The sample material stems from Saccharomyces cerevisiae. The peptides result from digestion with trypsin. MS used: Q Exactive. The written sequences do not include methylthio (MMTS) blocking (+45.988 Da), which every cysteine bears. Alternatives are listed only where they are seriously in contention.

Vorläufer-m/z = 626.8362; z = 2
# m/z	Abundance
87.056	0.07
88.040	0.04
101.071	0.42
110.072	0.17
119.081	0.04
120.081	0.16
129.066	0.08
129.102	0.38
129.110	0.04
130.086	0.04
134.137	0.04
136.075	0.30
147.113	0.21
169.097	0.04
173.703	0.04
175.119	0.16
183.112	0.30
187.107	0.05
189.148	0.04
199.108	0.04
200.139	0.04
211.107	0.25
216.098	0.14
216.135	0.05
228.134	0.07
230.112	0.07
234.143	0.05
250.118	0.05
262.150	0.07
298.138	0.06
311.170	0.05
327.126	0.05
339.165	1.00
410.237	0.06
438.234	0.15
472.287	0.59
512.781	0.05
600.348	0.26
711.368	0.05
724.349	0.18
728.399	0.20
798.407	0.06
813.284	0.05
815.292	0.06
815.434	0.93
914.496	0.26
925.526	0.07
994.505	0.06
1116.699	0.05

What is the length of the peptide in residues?
Peptide length = 11 residues.

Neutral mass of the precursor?
1251.658 Da, obtained as 2 × (m/z − 1.00728).

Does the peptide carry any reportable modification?
Yes, cyclisation to pyroglutamate on the N-terminus.

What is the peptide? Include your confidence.
[Gln->pyro-Glu]-QVQVSQQPLSR, probability 99%

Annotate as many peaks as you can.
* 101.07 = immonium Q
* 169.10 = int. VS-H2O
* 175.12 = y1
* 183.11 = a2
* 187.11 = int. VS
* 200.14 = int. VQ-CO
* 211.11 = b2
* 216.10 = int. SQ
* 228.13 = int. VQ
* 262.15 = y2
* 311.17 = a3
* 339.17 = b3
* 410.24 = a4
* 438.23 = b4
* 472.29 = y4
* 512.78 = y9-H2O++
* 600.35 = y5
* 728.40 = y6
* 798.41 = y7-NH3
* 815.43 = y7
* 914.50 = y8

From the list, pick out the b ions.
b2, b3 and b4.

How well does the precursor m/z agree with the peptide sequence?
The mass error is +0.6 ppm, as the calculated m/z is 626.8359.

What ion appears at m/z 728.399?
The peak at m/z 728.399 comes from y6, that is, the last 6 residues (QQPLSR), charge 1+.

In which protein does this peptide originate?
Proteasome component ECM29 (ECM29, P38737), residues 193 to 203.